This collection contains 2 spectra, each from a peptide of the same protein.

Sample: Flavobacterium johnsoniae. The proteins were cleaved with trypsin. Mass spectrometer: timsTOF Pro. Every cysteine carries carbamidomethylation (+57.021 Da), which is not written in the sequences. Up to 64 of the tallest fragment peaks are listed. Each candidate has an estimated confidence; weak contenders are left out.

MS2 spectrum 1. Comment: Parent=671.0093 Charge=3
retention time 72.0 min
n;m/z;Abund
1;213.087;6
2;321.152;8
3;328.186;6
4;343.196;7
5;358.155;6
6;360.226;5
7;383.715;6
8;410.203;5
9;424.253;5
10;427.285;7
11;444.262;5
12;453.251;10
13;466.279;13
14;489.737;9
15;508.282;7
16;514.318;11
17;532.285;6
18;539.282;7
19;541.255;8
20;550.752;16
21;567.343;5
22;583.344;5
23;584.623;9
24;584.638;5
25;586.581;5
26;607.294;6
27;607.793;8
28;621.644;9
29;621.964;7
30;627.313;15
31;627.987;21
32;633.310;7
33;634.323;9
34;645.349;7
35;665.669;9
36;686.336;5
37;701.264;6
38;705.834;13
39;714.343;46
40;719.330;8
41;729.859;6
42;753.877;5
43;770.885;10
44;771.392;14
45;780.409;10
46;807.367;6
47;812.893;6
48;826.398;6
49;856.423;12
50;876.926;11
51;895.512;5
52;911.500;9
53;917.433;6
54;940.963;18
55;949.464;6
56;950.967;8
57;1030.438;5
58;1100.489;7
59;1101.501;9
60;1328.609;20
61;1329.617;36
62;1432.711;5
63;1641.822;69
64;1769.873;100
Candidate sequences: {"LQQTLVDIEDNFEKYR": "99%"}
What each peak is: 321.152 is y2-NH3, 328.186 is internal LVD, 343.196 is internal QTL, 453.251 is b4-H2O, 466.279 is y3, 550.752 is y8++, 607.294 is y9++, 607.793 is y9++ M+1, 633.310 is y15+++, 705.834 is y11-NH3++, 714.343 is y11++, 770.885 is y12++, 771.392 is y12++ M+1, 812.893 is y13-NH3++, 856.423 is y6, 876.926 is y14-NH3++, 940.963 is y15-NH3++, 949.464 is y15++, 1100.489 is y8, 1101.501 is y8 M+1, 1328.609 is y10, 1641.822 is y13, 1769.873 is y14

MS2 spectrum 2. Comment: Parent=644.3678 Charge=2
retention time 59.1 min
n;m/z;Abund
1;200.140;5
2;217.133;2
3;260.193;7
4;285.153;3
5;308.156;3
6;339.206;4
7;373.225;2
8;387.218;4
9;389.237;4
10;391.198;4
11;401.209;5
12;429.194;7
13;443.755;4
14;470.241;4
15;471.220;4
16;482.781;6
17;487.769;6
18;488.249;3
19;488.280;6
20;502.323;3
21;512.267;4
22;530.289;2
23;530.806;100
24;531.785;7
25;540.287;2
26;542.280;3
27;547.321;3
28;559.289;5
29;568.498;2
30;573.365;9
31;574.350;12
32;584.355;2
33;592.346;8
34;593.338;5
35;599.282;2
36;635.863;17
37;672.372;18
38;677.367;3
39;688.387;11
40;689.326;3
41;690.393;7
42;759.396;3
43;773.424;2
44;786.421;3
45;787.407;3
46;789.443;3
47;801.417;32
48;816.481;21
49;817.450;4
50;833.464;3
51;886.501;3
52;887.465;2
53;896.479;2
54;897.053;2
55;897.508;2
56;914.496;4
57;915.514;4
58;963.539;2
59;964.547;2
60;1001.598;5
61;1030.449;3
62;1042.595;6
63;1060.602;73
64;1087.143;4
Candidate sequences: {"NIPFKDAIELK": "99%"}
What each peak is: 200.140 is a2, 260.193 is y2, 308.156 is b3-NH3, 373.225 is internal PFK, 389.237 is y3, 391.198 is internal FKD, 488.249 is internal PFKD, 502.323 is y4, 530.806 is y9++, 559.289 is internal PFKDA, 573.365 is y5, 635.863 is parent-NH3++, 672.372 is internal PFKDAI, 688.387 is y6, 786.421 is b7, 816.481 is y7, 963.539 is y8, 964.547 is y8 M+1, 1042.595 is y9-H2O, 1060.602 is y9

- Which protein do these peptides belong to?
  Valine--tRNA ligase (valS, A0A1M5NIA2).

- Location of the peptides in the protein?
  LQQTLVDIEDNFEKYR (622-637), NIPFKDAIELK (749-759).

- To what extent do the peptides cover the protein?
  Of the 877 residues in the protein, the peptides cover 27, or 3%.